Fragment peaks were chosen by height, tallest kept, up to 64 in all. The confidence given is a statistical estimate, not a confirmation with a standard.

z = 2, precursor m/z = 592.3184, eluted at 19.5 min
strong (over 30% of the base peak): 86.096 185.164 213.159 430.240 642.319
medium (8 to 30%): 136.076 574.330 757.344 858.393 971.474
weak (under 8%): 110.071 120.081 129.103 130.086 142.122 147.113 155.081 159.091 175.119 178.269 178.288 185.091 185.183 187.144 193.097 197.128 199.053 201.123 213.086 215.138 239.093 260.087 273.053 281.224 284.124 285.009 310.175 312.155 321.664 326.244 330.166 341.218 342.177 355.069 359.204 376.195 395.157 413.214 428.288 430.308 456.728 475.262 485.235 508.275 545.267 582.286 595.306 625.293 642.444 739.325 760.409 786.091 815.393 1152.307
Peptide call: LVLTDPDAPSR - confident
Precursor error: -1.9 ppm; Matched intensity: 77%; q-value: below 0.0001; From protein: Phosphatidylethanolamine-binding protein 1 (PEBP1, P30086); Location: 66-76; Organism: Homo sapiens; Termini: one end was not made by the enzyme; Stretches of unproven order: L1-V2, P9-S10
Peak labels:
- 175.119: y1
- 359.204: y3
- 430.240: y4
- 545.267: y5
- 642.319: y6
- 321.664: y6++
- 757.344: y7
- 858.393: y8
- 971.474: y9
- 213.159: b2
- 326.244: b3
- 342.177: y3-NH3
- 413.214: y4-NH3
- 625.293: y6-NH3
- 185.164: a2
- 185.091: int. PS
- 187.144: int. LT-CO
- 197.128: int. LT-H2O
- 213.086: int. DP
- 215.138: int. LT
- 284.124: int. PDA
- 312.155: int. LTD-H2O
- 330.166: int. LTD
- 86.096: L/I immonium

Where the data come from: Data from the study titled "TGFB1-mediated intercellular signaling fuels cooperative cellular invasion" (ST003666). Sample source (organism): Homo sapiens. The sample: material: conditioned medium; strain: leader subpopulation. enzyme=trypsin. How were the spectra acquired? On Thermo Orbitrap Fusion Lumos Tribrid, using HCD.